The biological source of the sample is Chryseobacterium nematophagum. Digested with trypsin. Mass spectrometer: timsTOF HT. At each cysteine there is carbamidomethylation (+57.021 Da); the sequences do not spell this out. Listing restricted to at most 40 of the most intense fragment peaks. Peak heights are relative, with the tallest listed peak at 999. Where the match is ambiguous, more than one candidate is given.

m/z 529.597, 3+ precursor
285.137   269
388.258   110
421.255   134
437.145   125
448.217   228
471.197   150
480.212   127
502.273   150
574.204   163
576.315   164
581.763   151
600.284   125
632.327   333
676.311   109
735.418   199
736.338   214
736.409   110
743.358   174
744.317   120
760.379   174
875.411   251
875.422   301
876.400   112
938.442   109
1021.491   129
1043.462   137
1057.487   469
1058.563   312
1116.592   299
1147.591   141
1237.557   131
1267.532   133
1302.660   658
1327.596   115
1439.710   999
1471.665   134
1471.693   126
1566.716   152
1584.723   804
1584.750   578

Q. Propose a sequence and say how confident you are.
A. FHADIKDQEDQIK [very high]

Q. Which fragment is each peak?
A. y3 388.258; y5 632.327; y6 760.379; y7 875.411; y9 1116.592; y11 1302.660; y12 1439.710; b2 285.137; b4 471.197; b11 1327.596; y6-NH3 743.358; b8-NH3 938.442

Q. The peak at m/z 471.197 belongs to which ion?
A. m/z 471.197 corresponds to b4, i.e. the first 4 residues (FHAD), charge 1+.